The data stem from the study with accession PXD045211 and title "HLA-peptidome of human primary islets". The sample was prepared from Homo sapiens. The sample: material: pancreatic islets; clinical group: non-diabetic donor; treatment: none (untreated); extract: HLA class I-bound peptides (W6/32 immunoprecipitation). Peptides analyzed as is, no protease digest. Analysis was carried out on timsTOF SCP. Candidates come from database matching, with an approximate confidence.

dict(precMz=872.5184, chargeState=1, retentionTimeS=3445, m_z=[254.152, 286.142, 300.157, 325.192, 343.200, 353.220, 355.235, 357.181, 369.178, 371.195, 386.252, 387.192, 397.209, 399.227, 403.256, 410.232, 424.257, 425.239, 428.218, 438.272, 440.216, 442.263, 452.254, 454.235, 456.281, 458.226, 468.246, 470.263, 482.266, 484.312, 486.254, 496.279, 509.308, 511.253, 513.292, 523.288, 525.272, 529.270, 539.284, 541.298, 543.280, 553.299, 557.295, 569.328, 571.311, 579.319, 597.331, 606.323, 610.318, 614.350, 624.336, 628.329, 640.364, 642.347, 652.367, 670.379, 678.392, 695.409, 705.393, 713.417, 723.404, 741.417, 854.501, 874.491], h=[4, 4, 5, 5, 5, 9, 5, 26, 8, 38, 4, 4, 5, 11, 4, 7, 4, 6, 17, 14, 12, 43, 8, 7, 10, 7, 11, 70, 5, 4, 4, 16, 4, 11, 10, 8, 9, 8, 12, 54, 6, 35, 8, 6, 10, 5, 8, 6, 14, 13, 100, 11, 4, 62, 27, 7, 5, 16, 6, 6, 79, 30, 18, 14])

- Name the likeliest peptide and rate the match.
    ALADVATVL (0.99)

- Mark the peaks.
  624.336  b7-H2O
723.404  b8-H2O
470.263  b5
642.347  b7
541.298  b6
442.263  a5
371.195  b4
741.417  b8
357.181  int(ADVA)
854.501  precursor-H2O
614.350  a7
399.227  int(LADV)
452.254  b5-H2O
523.288  b6-H2O
670.379  y7-H2O
713.417  a8
300.157  int(LAD)
343.200  a4
387.192  int(DVAT)
484.312  y5-H2O
286.142  int(ADV)
403.256  y4

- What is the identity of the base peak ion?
  mz=624.336; ion=b7-H2O; description=the first 7 residues (ALADVAT), charge 1+ after loss of water

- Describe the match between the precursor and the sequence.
  That is an error of +11.0 ppm, since the calculated m/z is 872.5088.

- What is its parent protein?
  Nicastrin (NCSTN, Q92542), residues 486 to 494.

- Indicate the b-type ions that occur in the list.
  b4, b5, b6, b7 and b8.